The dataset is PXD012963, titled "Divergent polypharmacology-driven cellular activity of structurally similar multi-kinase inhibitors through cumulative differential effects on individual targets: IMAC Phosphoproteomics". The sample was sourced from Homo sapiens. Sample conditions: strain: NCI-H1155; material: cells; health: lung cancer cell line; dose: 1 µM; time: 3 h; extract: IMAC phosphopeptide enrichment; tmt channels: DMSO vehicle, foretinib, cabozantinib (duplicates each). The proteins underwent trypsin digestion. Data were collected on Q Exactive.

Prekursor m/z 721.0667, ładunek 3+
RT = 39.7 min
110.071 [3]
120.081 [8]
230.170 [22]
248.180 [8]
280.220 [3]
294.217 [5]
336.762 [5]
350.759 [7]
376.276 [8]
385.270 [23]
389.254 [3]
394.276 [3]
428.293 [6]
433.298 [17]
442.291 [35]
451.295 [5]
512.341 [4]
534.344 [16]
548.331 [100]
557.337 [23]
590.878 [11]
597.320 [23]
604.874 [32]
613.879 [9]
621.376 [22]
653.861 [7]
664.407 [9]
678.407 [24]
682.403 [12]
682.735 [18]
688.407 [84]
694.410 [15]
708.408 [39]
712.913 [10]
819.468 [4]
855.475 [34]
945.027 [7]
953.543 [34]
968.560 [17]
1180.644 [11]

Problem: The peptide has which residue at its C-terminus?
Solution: That is lysine (K).

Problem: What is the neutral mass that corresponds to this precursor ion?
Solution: 2160.178 Da, i.e. (m/z − 1.00728) × 3.

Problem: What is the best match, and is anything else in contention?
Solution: (tmt)-K(tmt)LS(ph)NPDIFSSTGK(tmt) (secure, 99%)

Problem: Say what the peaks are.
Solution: 548.331 is b6-98(2+) | 688.407 is parent-98(3+) | 708.408 is y5 | 442.291 is b4-98(2+) | 855.475 is y6 | 604.874 is b7-98(2+) | 678.407 is b8-98(2+) | 385.270 is b3-98(2+) | 597.320 is b6(2+) | 621.376 is y4 | 230.170 is cleaved tag | 433.298 is y2 | 968.560 is y7 | 534.344 is y3 | 1180.644 is y9 | 120.081 is immonium F | 376.276 is y1 | 653.861 is b7(2+) | 350.759 is b2(2+) | 294.217 is b1(2+)

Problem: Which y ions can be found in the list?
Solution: y1, y2, y3, y4, y5, y6, y7 and y9.

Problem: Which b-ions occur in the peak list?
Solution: b1, b2, b6 and b7.